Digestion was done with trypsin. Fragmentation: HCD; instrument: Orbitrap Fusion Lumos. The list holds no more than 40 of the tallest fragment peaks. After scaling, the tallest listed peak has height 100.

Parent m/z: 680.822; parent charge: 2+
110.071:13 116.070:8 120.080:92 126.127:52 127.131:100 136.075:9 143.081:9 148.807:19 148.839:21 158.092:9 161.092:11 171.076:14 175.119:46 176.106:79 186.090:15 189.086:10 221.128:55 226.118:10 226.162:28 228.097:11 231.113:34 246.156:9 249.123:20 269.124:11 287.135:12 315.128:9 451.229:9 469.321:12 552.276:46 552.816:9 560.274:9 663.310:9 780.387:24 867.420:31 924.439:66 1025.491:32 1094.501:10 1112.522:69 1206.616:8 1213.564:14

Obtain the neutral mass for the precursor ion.
M = (m/z − 1.00728) × 2 = 1359.629 Da.

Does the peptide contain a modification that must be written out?
No modifications to list.

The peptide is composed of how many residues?
Length: 12 residues.

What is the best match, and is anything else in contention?
FTSTGSVETFER
Estimated confidence: 0.99

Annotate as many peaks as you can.
* 120.080 = immonium F
* 158.092 = y1-NH3
* 161.092 = int. TS-CO
* 171.076 = int. TS-H2O
* 175.119 = y1
* 189.086 = int. TS
* 221.128 = a2
* 231.113 = b2-H2O
* 249.123 = b2
* 287.135 = y2-NH3
* 451.229 = y3
* 552.276 = y4
* 663.310 = y5-H2O
* 780.387 = y6
* 867.420 = y7
* 924.439 = y8
* 1025.491 = y9
* 1094.501 = y10-H2O
* 1112.522 = y10
* 1213.564 = y11

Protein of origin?
Glutamate racemase (murI, A0AA45R6X3), residues 235 to 246.

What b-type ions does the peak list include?
b2.